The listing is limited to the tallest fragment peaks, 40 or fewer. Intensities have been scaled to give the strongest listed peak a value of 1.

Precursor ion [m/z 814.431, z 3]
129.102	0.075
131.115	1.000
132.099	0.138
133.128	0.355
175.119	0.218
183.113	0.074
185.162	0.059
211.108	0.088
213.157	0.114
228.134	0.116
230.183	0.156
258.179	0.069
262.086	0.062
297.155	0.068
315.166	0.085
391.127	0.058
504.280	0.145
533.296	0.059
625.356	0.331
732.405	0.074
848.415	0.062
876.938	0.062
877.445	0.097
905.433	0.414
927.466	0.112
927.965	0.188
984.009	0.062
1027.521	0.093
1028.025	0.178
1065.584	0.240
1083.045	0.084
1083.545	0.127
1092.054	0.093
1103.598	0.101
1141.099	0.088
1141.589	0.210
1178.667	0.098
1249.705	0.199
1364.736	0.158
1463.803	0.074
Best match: (me2+4)-QVQSLTC(cam)EVDALK(me2+4)GTNESLER
Certainty: 90%
Other possibilities: -
Calculated mass: 2440.2719 Da
Cleavages seen: 13 of 20
Taxon: Mus musculus
Measured neutral mass: 2440.271 Da
Residues whose order the peaks leave open: Q1-Q3, C7-E8, T15-E17, S18-E20
Fragment assignments:
129.102	0.075 = ?
131.115	1.000 = ?
132.099	0.138 = ?
133.128	0.355 = a1+
175.119	0.218 = y1+
183.113	0.074 = ?
185.162	0.059 = ?
211.108	0.088 = ?
213.157	0.114 = ?
228.134	0.116 = int(VQ)
230.183	0.156 = ?
258.179	0.069 = ?
262.086	0.062 = int(TC(cam))
297.155	0.068 = int(VQS-H2O)
315.166	0.085 = int(VQS)
391.127	0.058 = int(TC(cam)E)
504.280	0.145 = y4+
533.296	0.059 = y9++
625.356	0.331 = y11++
732.405	0.074 = y13++
848.415	0.062 = y7+
876.938	0.062 = y15++
877.445	0.097 = y15++ M+1
905.433	0.414 = y8+
927.466	0.112 = y16++
927.965	0.188 = y16++ M+1
984.009	0.062 = y17++
1027.521	0.093 = y18++
1028.025	0.178 = y18++ M+1
1065.584	0.240 = y9+
1083.045	0.084 = y19-NH3++
1083.545	0.127 = y19-NH3++ M+1
1092.054	0.093 = ?
1103.598	0.101 = ?
1141.099	0.088 = ?
1141.589	0.210 = ?
1178.667	0.098 = y10+
1249.705	0.199 = y11+
1364.736	0.158 = y12+
1463.803	0.074 = y13+

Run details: Organism of origin: Mus musculus. Sample conditions: strain: C57BL/6; material: primary cortical neurons (embryonic, 7 days in vitro); medium: neurobasal medium with B27; extract: N-terminal peptide enrichment (TAILS); fraction: fraction 1. Proteolytic enzyme: trypsin. The peptide ions were fragmented by HCD; the mass spectrometer was LTQ Orbitrap.